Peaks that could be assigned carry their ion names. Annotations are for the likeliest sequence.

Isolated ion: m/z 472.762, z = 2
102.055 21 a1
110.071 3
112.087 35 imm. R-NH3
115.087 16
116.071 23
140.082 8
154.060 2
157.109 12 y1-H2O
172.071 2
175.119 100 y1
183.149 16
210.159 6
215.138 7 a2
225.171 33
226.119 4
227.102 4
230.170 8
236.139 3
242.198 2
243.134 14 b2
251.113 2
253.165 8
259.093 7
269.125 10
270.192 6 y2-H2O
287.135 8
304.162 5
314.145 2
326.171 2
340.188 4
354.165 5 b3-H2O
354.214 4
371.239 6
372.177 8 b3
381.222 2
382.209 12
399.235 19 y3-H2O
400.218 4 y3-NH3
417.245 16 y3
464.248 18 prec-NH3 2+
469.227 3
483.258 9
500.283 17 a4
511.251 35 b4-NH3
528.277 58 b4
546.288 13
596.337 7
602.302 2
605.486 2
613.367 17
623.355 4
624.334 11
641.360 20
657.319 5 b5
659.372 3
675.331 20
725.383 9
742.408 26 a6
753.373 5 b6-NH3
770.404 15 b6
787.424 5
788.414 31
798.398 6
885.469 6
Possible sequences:
* (ac)-SLERELR [strong]
Order not shown by the fragments: S1-L2

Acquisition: The biological source of the sample is Homo sapiens. Experimental condition: material: lysate mix of HEK293, K-562, HepG2 cells and placenta; method: kinobeads pull-down, TMT labelled. The proteins were cleaved with trypsin.